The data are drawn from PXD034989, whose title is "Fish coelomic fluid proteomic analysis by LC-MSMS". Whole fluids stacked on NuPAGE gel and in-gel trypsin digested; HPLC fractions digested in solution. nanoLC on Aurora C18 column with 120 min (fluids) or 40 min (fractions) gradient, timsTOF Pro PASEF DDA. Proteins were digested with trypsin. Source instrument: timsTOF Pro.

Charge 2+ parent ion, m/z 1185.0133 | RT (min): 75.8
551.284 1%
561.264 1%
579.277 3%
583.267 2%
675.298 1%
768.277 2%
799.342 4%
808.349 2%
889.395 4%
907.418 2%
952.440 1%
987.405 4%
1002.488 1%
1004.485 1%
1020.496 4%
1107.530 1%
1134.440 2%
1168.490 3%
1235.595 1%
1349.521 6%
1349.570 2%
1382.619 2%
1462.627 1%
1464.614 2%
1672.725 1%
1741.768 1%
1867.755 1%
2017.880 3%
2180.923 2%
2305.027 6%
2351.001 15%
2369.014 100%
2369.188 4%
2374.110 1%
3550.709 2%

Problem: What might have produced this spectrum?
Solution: {"TSYNLNDVLSQM[+15.9949]GMTDM[+15.9949]FGGR": "firm"}

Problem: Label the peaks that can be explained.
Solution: 2369.014 (prec), 1349.521 (y12), 889.395 (b8-H2O), 987.405 (y9), 1020.496 (b9), 799.342 (y7), 579.277 (b5), 2017.880 (y18), 907.418 (b8), 2180.923 (y19), 583.267 (y5), 1134.440 (y10), 808.349 (b7), 1382.619 (b12), 1462.627 (y13), 1107.530 (b10), 561.264 (b5-H2O), 1002.488 (b9-H2O), 551.284 (a5), 1235.595 (b11)

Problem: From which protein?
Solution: Thyroxine-binding globulin (LOC116065880, A0A8C9YIC8, Sander lucioperca), residues 319 to 339 (shared; other genes: 1).

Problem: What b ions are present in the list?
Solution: b5, b7, b8, b9, b10, b11 and b12.